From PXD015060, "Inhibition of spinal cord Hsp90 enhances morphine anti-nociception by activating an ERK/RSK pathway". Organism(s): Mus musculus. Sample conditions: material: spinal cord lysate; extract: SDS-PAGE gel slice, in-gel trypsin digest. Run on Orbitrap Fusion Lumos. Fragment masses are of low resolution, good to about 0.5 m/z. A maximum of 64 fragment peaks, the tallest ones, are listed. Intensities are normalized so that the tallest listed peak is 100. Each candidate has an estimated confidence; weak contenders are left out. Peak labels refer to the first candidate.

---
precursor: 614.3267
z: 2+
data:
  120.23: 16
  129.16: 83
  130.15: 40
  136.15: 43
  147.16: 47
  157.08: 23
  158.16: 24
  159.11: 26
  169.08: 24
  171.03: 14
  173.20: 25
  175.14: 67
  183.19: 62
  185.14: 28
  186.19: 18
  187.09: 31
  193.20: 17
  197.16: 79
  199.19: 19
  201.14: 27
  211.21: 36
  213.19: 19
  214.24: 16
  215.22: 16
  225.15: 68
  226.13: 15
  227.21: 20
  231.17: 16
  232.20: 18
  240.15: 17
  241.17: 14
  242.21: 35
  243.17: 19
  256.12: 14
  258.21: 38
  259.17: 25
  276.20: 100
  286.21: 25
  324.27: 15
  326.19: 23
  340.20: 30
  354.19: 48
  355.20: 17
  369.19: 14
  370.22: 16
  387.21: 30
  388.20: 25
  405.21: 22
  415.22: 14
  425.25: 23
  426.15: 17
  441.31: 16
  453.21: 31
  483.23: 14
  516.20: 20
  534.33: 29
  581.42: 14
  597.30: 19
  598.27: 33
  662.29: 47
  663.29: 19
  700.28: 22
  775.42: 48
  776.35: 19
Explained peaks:
y2 276.20
y1-H2O 129.16
a2 197.16
b2 225.15
b3 354.19
y6 775.42
y1 147.16
y5 662.29
b4 453.21
y4 534.33
a3 326.19
a4 425.25
y3 405.21
y6 13C 776.35
y5 13C 663.29
Top hit: [-17.0265]-QLEVLKEEEK (near certain, 99%)
Elemental formula: C54H90N12O20
Protein match: Kin of IRRE-like protein 3 (Kirrel3, Q8BR86)
Taxon: Mus musculus
Residues the ladder does not order: Q1-L2